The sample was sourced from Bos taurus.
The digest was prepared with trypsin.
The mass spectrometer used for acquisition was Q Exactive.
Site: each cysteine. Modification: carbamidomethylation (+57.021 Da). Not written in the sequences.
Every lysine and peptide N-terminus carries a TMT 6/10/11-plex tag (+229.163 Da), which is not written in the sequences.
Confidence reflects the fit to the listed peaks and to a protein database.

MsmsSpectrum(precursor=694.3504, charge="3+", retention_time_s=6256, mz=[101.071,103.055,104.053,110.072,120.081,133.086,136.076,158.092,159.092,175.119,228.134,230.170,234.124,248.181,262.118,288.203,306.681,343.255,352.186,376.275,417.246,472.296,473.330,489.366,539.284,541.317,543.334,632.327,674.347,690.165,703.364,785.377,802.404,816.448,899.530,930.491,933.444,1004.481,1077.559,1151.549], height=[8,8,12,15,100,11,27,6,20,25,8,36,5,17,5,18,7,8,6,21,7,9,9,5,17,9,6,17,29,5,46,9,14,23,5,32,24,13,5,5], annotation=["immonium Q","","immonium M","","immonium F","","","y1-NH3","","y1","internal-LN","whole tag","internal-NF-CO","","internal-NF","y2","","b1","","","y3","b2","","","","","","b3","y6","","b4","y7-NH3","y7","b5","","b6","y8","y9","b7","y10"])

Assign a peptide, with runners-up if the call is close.
IECALNFAMQGAEEIR
Confidence: 0.99

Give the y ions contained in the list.
y1, y2, y3, y6, y7, y8, y9 and y10.

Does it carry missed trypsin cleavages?
The peptide contains none.

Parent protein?
Coagulation factor XIII B chain (F13B, Q2TBQ1), residues 300 to 315.

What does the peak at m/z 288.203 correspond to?
The peak at m/z 288.203 is the ion y2, which here means the last 2 residues (IR), charge 1+.